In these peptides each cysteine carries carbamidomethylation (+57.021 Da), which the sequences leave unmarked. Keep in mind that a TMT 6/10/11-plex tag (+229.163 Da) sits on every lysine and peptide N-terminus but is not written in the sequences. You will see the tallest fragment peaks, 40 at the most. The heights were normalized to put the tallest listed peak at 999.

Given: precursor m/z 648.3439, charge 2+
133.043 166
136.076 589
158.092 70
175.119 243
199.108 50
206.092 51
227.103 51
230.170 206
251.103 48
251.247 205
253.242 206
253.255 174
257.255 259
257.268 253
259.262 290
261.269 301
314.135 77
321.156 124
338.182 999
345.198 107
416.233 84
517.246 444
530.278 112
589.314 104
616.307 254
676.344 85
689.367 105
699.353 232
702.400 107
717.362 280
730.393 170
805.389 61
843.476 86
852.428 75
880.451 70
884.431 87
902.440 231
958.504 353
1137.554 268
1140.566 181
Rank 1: GENSLLDYR (very strong)
Modified residues: only the fixed ones
Theoretical neutral mass: 1294.6720 Da
Mass error: +0.9 ppm
Bonds covered: 6 of 8
Protein match: Signal peptidase complex subunit 3 (MGAL_10B076934, A0A8B6FDM2)
Location: 113-121
Observed mass: 1294.673 Da
Assignments:
133.043 166 none
136.076 589 immonium Y
158.092 70 y1-17
175.119 243 y1
199.108 50 none
206.092 51 none
227.103 51 none
230.170 206 intact tag
251.103 48 none
251.247 205 none
253.242 206 none
253.255 174 none
257.255 259 none
257.268 253 none
259.262 290 none
261.269 301 none
314.135 77 none
321.156 124 y2-17
338.182 999 y2
345.198 107 none
416.233 84 b2
517.246 444 none
530.278 112 b3
589.314 104 none
616.307 254 none
676.344 85 none
689.367 105 none
699.353 232 none
702.400 107 a5
717.362 280 none
730.393 170 b5
805.389 61 none
843.476 86 b6
852.428 75 none
880.451 70 y7
884.431 87 none
902.440 231 none
958.504 353 b7
1137.554 268 none
1140.566 181 none

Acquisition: The biological material was derived from Mytilus galloprovincialis. The digestion used trypsin. Instrument used: LTQ Orbitrap Elite.